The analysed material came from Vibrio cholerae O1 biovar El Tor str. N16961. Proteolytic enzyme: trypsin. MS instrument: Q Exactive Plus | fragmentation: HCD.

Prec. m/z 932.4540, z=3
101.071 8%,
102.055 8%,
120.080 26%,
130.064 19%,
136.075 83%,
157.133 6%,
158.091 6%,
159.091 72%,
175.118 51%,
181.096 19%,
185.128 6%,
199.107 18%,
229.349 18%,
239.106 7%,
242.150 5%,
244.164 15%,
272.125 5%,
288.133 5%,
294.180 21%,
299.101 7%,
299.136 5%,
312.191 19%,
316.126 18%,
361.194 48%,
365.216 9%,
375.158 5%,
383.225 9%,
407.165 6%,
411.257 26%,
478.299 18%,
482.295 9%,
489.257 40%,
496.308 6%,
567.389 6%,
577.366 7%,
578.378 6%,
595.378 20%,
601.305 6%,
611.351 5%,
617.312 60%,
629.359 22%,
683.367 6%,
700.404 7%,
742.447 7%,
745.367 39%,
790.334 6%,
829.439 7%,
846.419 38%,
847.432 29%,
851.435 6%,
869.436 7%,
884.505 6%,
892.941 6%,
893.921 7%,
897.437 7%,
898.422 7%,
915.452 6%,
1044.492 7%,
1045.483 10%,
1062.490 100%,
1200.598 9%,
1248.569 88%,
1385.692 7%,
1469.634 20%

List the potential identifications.
IAPTIVFAAEADQGYWESTQQQWR (near certain, 99%)

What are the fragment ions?
| m/z | ion |
|---|---|
| 175.12 | y1 |
| 361.19 | y2 |
| 489.26 | y3 |
| 617.31 | y4 |
| 745.37 | y5 |
| 846.42 | y6 |
| 1062.49 | y8 |
| 1248.57 | y9 |
| 185.13 | b2 |
| 383.23 | b4 |
| 496.31 | b5 |
| 595.38 | b6 |
| 742.45 | b7 |
| 158.09 | y1-NH3 |
| 1044.49 | y8-H2O |
| 365.22 | b4-H2O |
| 478.30 | b5-H2O |
| 577.37 | b6-H2O |
| 157.13 | a2 |
| 181.10 | internal-PT-H2O |
| 199.11 | internal-PT |
| 288.13 | internal-WE-CO |
| 294.18 | internal-PTI-H2O |
| 312.19 | internal-PTI |
| 316.13 | internal-WE |
| 411.26 | internal-PTIV |
| 629.36 | internal-PTIVFA |
| 101.07 | Q immonium |
| 102.06 | E immonium |
| 120.08 | F immonium |
| 136.08 | Y immonium |
| 159.09 | W immonium |

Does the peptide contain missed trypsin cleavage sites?
None were missed.